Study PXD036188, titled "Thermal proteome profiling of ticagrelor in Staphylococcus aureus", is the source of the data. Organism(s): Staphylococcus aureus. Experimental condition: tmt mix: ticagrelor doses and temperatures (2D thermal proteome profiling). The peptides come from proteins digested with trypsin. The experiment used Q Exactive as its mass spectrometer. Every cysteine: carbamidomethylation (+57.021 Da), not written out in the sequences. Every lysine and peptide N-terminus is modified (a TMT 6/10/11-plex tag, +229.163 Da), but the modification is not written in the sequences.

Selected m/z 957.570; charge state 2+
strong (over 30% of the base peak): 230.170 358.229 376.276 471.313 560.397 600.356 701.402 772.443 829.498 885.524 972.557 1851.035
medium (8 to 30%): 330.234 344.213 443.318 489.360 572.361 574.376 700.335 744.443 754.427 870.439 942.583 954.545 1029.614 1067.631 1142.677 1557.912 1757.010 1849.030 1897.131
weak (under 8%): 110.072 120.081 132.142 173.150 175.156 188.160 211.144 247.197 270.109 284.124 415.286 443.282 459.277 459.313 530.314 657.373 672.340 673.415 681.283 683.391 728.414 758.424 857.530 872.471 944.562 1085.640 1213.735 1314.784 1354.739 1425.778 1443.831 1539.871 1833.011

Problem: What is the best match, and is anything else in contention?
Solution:
#1 QLETALSIGPDAIK - 99%

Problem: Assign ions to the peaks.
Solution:
230.170 cleaved tag
270.109 internal GPD
284.124 internal PDA
330.234 a1
358.229 b1
376.276 y1
443.318 a2
471.313 b2
489.360 y2
560.397 y3
572.361 a3
600.356 b3
683.391 b4-18
701.402 b4
744.443 a5
754.427 b5-18
772.443 b5
829.498 y6
857.530 a6
885.524 b6
942.583 y7
944.562 a7
954.545 b7-18
972.557 b7
1029.614 y8
1067.631 b8-18
1085.640 b8
1213.735 y10
1314.784 y11
1354.739 b11
1425.778 b12
1443.831 y12
1539.871 y13-17

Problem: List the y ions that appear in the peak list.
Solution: y1, y2, y3, y6, y7, y8, y10, y11 and y12.

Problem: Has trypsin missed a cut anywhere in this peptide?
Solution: Zero missed sites.

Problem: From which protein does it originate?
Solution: pyridoxal kinase (thiD, A0AAU8WME3), residues 64 to 77 (other genes whose proteins hold it: 3).